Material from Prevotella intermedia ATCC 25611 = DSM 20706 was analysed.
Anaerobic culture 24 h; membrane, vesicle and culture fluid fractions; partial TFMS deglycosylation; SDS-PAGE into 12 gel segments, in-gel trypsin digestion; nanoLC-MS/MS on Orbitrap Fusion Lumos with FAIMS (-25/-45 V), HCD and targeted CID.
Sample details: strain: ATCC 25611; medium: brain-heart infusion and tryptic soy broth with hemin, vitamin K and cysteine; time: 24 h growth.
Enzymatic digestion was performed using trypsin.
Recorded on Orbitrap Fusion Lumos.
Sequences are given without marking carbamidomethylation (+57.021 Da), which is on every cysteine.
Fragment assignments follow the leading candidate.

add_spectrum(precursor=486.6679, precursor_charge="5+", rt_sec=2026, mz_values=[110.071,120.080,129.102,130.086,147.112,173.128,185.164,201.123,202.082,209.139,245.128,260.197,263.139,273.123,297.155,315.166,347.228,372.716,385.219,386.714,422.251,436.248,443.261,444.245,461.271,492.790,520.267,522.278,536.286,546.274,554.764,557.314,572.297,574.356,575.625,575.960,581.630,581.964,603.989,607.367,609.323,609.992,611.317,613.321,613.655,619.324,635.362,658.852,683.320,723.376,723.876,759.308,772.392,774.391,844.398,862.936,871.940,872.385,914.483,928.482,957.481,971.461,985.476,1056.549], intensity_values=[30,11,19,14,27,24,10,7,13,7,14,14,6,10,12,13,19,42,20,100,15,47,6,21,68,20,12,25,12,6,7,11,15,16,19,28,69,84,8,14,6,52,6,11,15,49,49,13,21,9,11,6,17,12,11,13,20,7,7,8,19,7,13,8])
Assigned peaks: 147.11 y1 +K, 260.20 y2 +I, 347.23 y3 +S, 461.27 y4 +N, 574.36 y5 +I, 658.85 y11(2+), 723.38 y12(2+) +E, 385.22 b3 +RLD, 522.28 b4 +H, 635.36 b5 +I, 386.71 b6(2+) +H, 436.25 b7(2+) +V, 492.79 b8(2+) +L, 557.31 b9(2+) +E, 520.27 b12(3+) +CER, 871.94 b14(2+) +PS, 581.63 b14(3+), 928.48 b15(2+) +L, 619.32 b15(3+), 129.10 y1-18, 130.09 y1-17, 443.26 y4-18, 444.25 y4-17, 862.94 b14-18(2+), 607.37 a5, 173.13 int SL-28, 201.12 int SL, 202.08 int NS, 297.16 int INS-18, 315.17 int INS, 110.07 imm(H), 581.96 b14(3+) iso1, 723.88 y12(2+) iso1
Sequences that fit:
  RLDHIHVLECERPSLINSIK	confident
Modified residues: only the fixed ones | Elemental formula: C105H177N33O31S | Monoisotopic mass: 2428.3009 Da | Precursor error: +0.9 ppm | Bond coverage: 14 of 19 | Observed mass: 2428.303 Da | Stretches of unproven order: R1-D3, C10-R12, P13-S14